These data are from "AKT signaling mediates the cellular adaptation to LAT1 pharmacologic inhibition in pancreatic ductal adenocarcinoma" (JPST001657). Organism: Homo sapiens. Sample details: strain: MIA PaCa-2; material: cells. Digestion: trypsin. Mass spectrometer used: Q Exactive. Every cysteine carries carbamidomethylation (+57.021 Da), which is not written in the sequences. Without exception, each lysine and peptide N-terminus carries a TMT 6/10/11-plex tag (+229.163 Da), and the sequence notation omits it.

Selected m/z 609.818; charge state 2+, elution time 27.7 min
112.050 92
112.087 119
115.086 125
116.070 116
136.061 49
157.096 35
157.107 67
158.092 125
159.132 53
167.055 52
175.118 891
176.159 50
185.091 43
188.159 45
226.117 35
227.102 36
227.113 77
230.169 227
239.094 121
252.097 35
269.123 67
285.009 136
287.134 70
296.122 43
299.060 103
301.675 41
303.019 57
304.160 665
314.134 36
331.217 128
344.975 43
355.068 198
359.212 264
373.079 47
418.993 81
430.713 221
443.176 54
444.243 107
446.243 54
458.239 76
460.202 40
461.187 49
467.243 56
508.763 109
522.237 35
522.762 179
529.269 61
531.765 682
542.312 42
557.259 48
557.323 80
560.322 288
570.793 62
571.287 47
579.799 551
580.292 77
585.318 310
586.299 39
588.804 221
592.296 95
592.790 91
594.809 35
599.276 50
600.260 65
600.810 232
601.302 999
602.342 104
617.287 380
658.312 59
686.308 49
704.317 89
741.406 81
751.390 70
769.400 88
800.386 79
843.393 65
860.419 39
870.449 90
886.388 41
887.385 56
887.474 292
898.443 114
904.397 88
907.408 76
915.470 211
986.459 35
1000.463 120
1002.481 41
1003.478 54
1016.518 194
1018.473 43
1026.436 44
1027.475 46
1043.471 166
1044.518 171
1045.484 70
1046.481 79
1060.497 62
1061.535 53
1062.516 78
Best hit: ESRPSEER
Conf.: 0.75
Precursor neutral mass: 1217.621 Da
Ion assignments:
imm(R-NH3): 112.087
int PS-CO: 157.096
y1-H2O: 157.107
y1-NH3: 158.092
y1: 175.118
int PS: 185.091
cleaved tag: 230.169
y2-NH3: 287.134
int PSE-H2O: 296.122
y2: 304.160
int PSE: 314.134
a1: 331.217
b1: 359.212
y7(2+): 430.713
int PSEE: 443.176
b2: 446.243
b6(2+): 458.239
b7(2+): 522.762
b3-NH3: 585.318
y5-H2O: 599.276
y5-NH3: 600.260
precursor-H2O(2+): 600.810
precursor-NH3(2+): 601.302
b3: 602.342
y5: 617.287
b5-NH3: 769.400
y7-NH3: 843.393
y7: 860.419
a6: 887.474
b6-NH3: 898.443
b6: 915.470
a7: 1016.518
b7: 1044.518